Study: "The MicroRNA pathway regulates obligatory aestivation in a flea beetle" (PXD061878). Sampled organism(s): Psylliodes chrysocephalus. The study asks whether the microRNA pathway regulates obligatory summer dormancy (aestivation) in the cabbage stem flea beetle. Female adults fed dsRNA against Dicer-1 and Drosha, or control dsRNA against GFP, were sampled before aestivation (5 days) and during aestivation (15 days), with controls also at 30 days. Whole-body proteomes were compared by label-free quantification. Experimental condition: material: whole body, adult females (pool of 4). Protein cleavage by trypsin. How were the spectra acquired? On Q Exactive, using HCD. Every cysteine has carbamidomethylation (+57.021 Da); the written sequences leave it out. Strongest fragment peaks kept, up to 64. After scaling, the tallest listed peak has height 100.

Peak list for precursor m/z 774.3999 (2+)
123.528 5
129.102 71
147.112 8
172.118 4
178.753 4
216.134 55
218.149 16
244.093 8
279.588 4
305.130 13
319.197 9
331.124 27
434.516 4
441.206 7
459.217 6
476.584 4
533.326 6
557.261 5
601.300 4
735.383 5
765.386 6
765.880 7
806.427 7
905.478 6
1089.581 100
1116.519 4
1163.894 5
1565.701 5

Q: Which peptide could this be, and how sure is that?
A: GGESKPSVASDTITAK (very strong)

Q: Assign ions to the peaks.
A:
129.102  y1-H2O
147.112  y1
216.134  int(SK)
218.149  y2
244.093  b3
319.197  y3
331.124  b4
441.206  b5-H2O
459.217  b5
533.326  y5
735.383  y7
765.386  precursor-H2O 2+
765.880  precursor-NH3 2+
806.427  y8
905.478  y9
1089.581  y11
1116.519  b12

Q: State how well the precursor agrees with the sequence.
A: +0.9 ppm, based on a calculated m/z of 774.3992.

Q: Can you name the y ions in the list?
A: y1, y2, y3, y5, y7, y8, y9 and y11.